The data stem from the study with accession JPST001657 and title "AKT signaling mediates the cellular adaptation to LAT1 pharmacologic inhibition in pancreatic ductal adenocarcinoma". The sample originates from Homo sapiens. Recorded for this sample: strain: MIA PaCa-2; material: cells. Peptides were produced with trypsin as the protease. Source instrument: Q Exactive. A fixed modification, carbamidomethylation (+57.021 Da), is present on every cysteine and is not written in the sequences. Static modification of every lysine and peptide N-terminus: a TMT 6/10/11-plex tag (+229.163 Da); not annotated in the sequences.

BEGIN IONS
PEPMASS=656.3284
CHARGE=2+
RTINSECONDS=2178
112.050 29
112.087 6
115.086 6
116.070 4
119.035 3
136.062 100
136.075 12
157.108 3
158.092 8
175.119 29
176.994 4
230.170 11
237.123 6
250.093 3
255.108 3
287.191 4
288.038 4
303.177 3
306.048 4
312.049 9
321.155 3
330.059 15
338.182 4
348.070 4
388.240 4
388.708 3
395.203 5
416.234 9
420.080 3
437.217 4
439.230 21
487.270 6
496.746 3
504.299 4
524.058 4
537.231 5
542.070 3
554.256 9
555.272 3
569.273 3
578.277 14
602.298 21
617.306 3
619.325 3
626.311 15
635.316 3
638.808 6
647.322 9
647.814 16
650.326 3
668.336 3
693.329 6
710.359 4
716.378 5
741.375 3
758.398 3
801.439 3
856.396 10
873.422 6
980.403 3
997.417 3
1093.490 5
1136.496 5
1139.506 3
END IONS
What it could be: {"GEADRDTYR": 0.99}
PTMs: only the fixed ones
Calculated monoisotopic mass: 1310.6418 Da
Share of listed intensity explained: 42%
Bonds covered: 8 of 8
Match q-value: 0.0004
Order taken from the database: none
Labelled peaks:
112.087 → imm R-17
136.075 → imm Y
157.108 → y(1)-18
158.092 → y(1)-17
175.119 → y(1)
230.170 → intact tag
287.191 → b(1)
321.155 → y(2)-17
338.182 → y(2)
388.240 → a(2)
416.234 → b(2)
437.217 → b(6)^2
439.230 → y(3)
487.270 → b(3)
537.231 → y(4)-17
554.256 → y(4)
569.273 → b(8)^2
602.298 → b(4)
647.322 → parent-18^2
647.814 → parent-17^2
693.329 → y(5)-17
710.359 → y(5)
741.375 → b(5)-17
758.398 → b(5)
856.396 → b(6)-17
873.422 → b(6)